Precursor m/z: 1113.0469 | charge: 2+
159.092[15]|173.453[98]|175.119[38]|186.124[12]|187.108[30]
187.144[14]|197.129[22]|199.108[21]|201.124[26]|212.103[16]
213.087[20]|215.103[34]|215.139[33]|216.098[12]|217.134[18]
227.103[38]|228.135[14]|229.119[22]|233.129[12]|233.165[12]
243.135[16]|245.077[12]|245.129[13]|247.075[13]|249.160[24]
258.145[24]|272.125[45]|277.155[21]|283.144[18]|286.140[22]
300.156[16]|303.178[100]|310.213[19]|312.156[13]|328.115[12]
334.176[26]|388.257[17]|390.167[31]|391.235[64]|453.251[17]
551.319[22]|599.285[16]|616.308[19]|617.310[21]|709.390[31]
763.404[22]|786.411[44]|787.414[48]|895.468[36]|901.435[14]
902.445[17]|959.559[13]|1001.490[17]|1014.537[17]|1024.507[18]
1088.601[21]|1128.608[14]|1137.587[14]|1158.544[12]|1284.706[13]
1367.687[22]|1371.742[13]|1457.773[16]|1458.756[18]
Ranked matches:
1. DVGIDMNIETLEWGTYLQK	firm
PTMs: none
Chemical formula: C99H153N23O33S
Monoisotopic mass: 2224.0722 Da
Precursor error: +3.2 ppm
Backbone bonds with an ion: 9 of 18
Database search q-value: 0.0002
Source protein: ABC transporter, substrate-binding protein, family 5 (HMPREF0397_0075, D5RA40)
Organism: Fusobacterium nucleatum
Precursor neutral mass: 2224.079 Da
Peak labels:
159.09  Imm-W
187.11  a2
215.10  b2
258.15  y2-NH3
272.13  b3
286.14  int. GID
388.26  y3
551.32  y4
709.39  y6
895.47  y7
1024.51  y8
1137.59  y9
1367.69  y11

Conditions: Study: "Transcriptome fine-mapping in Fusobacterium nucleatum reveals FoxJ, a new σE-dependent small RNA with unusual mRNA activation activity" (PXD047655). The biological source of the sample is Fusobacterium nucleatum subsp. nucleatum ATCC 23726. Experimental condition: strain: ATCC 23726; material: cells; genome: NZ_CP028109.1. Proteins were subjected to digestion with trypsin. Instrument and fragmentation method: Orbitrap Fusion, HCD.